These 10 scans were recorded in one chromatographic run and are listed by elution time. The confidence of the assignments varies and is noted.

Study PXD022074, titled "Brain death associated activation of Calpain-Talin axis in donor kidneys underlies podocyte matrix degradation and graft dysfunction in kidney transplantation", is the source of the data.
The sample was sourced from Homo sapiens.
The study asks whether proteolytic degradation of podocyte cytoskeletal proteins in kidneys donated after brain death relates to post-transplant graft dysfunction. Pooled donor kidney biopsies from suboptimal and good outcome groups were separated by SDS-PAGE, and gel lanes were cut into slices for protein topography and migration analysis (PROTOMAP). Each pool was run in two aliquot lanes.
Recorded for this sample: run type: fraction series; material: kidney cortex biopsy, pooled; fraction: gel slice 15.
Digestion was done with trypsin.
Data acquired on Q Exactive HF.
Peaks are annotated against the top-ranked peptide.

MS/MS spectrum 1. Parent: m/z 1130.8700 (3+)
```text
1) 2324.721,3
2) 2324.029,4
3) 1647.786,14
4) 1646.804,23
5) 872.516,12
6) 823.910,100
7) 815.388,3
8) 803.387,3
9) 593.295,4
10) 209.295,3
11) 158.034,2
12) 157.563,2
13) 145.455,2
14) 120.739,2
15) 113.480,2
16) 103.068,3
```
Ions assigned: no assignments
Suggested sequence: no confident match

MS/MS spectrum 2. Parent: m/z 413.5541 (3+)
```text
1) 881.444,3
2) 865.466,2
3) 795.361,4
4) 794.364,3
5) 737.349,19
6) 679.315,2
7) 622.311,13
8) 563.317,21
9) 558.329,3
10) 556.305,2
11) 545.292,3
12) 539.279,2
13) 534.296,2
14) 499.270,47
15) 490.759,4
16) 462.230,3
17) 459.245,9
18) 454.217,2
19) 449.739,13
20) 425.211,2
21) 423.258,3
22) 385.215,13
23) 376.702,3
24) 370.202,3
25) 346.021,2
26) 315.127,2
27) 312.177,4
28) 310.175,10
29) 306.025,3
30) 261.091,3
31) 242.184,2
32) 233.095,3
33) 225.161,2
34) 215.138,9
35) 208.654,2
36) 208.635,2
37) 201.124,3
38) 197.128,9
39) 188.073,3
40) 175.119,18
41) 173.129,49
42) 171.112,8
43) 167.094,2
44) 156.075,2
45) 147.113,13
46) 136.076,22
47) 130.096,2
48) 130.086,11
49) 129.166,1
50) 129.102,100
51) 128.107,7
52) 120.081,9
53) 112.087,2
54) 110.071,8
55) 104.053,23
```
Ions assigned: no assignments
Suggested sequence: no reliable match

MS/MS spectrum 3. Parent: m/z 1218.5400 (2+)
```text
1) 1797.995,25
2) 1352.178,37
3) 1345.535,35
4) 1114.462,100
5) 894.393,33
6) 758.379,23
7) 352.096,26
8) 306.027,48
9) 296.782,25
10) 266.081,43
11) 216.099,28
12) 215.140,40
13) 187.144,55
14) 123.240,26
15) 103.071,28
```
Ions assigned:
ion	m/z
y2	266.08
y10	1114.46
y13	1345.54
b2	215.14
a2	187.14
int. SQ	216.10
Suggested sequence: TLSQSSESGTLSSGPPGHTMEVSC(+57.02)
Confidence in the match: toss-up, 60%
Could also be: none

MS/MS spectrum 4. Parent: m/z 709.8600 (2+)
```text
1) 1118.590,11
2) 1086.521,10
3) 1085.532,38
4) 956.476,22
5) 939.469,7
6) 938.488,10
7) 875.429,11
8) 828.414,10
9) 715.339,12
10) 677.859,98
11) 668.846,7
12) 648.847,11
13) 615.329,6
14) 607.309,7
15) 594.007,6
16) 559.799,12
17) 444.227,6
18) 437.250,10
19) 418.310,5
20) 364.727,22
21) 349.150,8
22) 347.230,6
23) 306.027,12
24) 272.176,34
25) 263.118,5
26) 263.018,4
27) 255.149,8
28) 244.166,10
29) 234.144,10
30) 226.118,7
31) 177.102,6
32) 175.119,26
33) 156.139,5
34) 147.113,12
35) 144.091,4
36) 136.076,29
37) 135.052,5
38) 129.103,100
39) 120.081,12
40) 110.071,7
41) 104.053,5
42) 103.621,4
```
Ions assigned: no assignments
Suggested sequence: unassigned

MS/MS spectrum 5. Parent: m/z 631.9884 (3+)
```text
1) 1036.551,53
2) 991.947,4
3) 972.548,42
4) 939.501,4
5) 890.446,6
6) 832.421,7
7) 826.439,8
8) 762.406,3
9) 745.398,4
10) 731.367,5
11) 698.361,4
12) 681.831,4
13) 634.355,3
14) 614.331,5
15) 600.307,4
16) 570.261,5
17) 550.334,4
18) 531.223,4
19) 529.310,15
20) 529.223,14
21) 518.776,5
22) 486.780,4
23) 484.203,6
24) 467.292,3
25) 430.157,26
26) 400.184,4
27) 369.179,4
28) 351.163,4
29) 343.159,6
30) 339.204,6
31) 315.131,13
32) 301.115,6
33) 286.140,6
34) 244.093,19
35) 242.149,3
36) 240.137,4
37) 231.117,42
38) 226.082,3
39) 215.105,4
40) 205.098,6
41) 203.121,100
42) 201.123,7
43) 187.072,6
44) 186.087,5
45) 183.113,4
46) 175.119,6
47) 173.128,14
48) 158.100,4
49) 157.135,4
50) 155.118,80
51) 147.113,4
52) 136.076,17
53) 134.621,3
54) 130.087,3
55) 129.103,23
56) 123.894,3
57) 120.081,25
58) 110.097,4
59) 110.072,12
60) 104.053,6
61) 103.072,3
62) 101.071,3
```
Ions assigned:
ion	m/z
y1	147.11
y4	570.26
y5	698.36
y7	939.50
y8	1036.55
y8(2+)	518.78
y14(2+)	832.42
b2	231.12
y1-H2O	129.10
y1-NH3	130.09
y5-CH4SO	634.36
y8-CH4SO	972.55
y8-CH4SO(2+)	486.78
a2	203.12
int. VDA	286.14
int. DAN	301.12
int. ANE	315.13
int. PIQ	339.20
int. NEV	343.16
int. VDAN	400.18
int. DANE	430.16
int. PIQKM(+15.99)	614.33
immonium Q	101.07
immonium M	104.05
immonium F	120.08
Suggested sequence: VMVDANEVPIQKM(+15.99)FEK
Confidence in the match: very likely, 85%
Could also be: none
PTMs: oxidation on M13
Elemental formula: C83H136N20O26S2
Intensity explained: 57%
Cleavages seen: 6 of 15
Protein match: Glycine amidinotransferase, mitochondrial (GATM, P50440)
Order taken from the database: V1-M2, V3-V8, I10-Q11, M13-E15

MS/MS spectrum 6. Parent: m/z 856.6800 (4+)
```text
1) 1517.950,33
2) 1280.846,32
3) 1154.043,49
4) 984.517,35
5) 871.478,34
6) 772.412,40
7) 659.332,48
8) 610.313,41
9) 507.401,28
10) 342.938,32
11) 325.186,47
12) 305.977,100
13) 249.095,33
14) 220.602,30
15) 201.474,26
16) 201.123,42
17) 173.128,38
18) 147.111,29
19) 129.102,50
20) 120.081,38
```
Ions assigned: no assignments
Suggested sequence: none found

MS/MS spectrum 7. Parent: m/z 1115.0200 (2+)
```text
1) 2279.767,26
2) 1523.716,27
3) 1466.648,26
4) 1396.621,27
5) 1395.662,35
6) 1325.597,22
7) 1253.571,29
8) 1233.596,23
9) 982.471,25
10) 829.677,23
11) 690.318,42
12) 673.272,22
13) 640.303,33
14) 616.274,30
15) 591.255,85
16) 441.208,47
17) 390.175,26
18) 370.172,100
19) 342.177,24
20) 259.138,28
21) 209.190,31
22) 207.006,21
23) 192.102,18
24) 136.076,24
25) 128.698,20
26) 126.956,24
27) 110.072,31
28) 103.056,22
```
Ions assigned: no assignments
Suggested sequence: not identified

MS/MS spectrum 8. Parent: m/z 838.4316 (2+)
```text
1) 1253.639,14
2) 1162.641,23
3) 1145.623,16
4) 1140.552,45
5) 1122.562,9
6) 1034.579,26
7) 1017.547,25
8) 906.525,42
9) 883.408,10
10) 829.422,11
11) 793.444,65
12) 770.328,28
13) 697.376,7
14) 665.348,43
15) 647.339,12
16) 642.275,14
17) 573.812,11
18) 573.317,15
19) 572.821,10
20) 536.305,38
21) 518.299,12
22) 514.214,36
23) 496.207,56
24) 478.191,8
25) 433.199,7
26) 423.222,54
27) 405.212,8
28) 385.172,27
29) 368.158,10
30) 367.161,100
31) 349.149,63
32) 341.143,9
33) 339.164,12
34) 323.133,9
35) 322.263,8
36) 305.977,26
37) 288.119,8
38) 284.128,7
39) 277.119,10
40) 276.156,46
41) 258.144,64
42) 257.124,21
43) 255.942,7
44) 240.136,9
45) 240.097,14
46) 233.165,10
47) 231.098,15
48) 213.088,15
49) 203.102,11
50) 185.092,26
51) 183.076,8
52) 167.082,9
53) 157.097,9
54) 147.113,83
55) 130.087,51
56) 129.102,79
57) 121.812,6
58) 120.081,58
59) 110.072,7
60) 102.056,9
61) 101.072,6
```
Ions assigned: no assignments
Suggested sequence: not identified

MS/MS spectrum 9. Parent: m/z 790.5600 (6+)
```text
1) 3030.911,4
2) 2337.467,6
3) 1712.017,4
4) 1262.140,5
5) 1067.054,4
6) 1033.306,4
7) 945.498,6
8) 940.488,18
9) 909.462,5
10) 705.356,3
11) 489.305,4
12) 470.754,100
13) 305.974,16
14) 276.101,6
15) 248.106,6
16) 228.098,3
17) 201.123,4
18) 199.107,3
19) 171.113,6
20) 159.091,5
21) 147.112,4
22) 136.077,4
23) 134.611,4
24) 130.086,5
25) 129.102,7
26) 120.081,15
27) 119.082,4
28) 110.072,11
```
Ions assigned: no assignments
Suggested sequence: no confident match

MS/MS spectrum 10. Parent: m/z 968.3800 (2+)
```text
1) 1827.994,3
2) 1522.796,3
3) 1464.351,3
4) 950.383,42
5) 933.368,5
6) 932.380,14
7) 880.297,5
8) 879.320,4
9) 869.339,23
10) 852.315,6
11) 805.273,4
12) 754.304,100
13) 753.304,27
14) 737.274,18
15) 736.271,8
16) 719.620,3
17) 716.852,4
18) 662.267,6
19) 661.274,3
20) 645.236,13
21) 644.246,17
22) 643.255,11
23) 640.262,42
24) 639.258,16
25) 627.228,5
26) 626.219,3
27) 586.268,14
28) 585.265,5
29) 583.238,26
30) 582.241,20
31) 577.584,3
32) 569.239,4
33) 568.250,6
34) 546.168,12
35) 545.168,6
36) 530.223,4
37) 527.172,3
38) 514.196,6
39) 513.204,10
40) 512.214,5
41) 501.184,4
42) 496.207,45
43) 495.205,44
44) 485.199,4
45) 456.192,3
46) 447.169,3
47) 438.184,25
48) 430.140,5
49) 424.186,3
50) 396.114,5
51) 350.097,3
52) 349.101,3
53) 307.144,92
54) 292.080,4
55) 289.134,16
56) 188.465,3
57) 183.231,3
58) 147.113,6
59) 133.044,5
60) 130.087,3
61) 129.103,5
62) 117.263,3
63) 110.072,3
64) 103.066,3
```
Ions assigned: no assignments
Suggested sequence: not identified